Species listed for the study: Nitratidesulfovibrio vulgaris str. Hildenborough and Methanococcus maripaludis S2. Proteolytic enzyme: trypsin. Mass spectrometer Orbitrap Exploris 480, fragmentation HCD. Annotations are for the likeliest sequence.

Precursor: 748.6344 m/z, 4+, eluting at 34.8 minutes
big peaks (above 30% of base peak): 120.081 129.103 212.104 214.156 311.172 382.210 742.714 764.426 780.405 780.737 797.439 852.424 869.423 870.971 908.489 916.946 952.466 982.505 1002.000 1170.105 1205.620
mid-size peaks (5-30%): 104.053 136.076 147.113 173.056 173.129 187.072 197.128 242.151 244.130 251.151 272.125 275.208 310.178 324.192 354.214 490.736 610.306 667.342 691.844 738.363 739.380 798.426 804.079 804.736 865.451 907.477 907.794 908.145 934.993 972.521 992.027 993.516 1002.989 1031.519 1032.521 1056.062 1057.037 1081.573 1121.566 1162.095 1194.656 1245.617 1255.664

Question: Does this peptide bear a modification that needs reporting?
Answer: No, nothing to report.

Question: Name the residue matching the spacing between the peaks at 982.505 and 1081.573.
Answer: That is a gap of 99.068, so it matches valine (V) (residue mass 99.068).

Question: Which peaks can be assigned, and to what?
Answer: 104.053: Imm-M; 120.081: Imm-F; 129.103: y1-H2O; 147.113: y1; 173.056: b2; 244.130: a3; 272.125: b3; 275.208: y2; 311.172: internal VPN; 382.210: internal PNVA; 610.306: internal PNVAPM; 780.405: y21^3; 780.737: y21^3 iso1; 797.439: y14^2; 804.079: y22^3; 869.423: y7; 870.971: y15^2; 907.477: y25^3; 934.993: y16^2; 982.505: y8; 992.027: y17^2; 1056.062: y19^2; 1081.573: y9; 1121.566: y20^2; 1170.105: y21^2; 1194.656: y10; 1205.620: y22^2

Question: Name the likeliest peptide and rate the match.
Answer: DGVPNVAPMGANQFVGDKLVISDNFMKK [99%]

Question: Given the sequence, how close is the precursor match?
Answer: The m/z should be 748.6321 in theory, so the error is +3.0 ppm.

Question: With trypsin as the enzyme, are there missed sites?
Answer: 2, namely after K18 and K27.

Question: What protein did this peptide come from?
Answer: Pyridoxamine 5'-phosphate oxidase N-terminal domain-containing protein (MMP0624, Q6LZK3, Methanococcus maripaludis), residues 24 to 51.